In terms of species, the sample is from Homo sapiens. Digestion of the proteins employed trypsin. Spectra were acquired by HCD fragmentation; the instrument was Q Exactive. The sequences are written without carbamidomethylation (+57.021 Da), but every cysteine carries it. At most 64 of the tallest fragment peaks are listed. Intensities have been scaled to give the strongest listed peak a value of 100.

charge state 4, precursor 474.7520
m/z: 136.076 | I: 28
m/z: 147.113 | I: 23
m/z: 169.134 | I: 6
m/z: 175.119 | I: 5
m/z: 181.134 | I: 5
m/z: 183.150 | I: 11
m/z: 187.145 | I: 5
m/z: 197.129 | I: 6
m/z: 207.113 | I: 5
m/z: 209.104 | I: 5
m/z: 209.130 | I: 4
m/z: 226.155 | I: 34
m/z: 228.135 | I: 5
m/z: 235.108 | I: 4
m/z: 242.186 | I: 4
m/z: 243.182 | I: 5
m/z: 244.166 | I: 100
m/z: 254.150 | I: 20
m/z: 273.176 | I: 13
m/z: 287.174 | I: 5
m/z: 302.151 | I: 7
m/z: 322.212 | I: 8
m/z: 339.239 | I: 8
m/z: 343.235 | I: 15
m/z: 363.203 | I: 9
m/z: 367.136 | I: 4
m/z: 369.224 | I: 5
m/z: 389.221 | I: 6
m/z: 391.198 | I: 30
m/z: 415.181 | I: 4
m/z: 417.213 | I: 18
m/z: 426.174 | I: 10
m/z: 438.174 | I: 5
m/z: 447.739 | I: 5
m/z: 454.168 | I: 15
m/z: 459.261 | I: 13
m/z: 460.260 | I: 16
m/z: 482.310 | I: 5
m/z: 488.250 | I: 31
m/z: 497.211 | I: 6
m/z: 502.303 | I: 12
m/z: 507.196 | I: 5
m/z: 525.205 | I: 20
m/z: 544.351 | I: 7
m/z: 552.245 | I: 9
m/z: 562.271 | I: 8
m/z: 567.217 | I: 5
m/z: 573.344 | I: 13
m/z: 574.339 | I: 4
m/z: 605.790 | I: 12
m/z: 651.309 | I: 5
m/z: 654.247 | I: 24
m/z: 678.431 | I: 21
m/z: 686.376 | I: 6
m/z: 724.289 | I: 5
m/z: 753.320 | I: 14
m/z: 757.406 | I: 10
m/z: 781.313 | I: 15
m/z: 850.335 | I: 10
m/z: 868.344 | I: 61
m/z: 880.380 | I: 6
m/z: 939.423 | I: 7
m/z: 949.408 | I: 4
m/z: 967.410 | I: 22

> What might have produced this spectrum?
#1 IKYAPISGGDHAEVDVPK - 99%

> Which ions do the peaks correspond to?
- 147.113: y1
- 244.166: y2
- 343.235: y3
- 686.376: y6
- 757.406: y7
- 447.739: y8^2+
- 562.271: y11^2+
- 605.790: y12^2+
- 242.186: b2
- 573.344: b5
- 287.174: b5^2+
- 226.155: y2-H2O
- 459.261: b4-NH3
- 363.203: internal KYA
- 367.136: internal GGDH
- 415.181: internal AEVD
- 136.076: imm. Y

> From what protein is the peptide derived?
Tenascin (TNC, P24821), residues 925 to 942.

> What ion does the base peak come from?
m/z 244.166 is identified as y2, representing the last 2 residues (PK), charge 1+.